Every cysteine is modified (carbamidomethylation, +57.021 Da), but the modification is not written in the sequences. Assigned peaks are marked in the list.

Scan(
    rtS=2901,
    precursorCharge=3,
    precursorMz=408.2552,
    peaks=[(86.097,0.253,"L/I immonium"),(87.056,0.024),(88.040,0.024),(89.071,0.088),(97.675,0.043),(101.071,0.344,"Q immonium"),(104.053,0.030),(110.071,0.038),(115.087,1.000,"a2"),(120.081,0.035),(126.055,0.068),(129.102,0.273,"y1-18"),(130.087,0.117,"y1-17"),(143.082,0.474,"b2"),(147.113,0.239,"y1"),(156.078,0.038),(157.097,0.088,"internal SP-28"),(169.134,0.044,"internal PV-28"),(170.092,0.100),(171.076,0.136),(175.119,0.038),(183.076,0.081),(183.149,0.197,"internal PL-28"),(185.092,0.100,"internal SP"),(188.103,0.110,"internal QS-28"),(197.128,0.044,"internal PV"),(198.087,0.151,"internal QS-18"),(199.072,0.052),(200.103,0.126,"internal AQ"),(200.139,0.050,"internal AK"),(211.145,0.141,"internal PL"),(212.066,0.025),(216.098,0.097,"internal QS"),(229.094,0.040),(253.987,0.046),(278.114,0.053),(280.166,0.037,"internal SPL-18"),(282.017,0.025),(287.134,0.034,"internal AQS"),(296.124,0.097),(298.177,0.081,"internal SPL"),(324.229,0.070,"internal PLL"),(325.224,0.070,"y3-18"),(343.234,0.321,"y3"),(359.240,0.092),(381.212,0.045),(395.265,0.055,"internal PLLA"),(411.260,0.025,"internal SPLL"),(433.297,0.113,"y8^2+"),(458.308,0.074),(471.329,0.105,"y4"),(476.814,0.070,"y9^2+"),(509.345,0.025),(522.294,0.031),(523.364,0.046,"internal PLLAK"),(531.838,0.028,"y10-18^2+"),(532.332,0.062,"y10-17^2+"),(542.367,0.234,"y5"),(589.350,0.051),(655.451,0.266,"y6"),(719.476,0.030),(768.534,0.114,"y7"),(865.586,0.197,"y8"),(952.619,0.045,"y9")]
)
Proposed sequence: AAQSPLLAKPVK
Estimated confidence: 99%
Modifications: none
Precursor error: -0.6 ppm
Backbone bonds with an ion: 9 of 11
Protein: Dead/DEAH box helicase-like protein (LtaPh_0908600, A0A640KF27)
Location: 96-107
Observed mass: 1221.744 Da

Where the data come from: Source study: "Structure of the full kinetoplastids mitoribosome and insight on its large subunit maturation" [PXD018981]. The study's record names Leishmania tarentolae and Trypanosoma cruzi cruzi. Digestion enzyme: trypsin. Fragmentation by HCD; spectra measured on Q Exactive.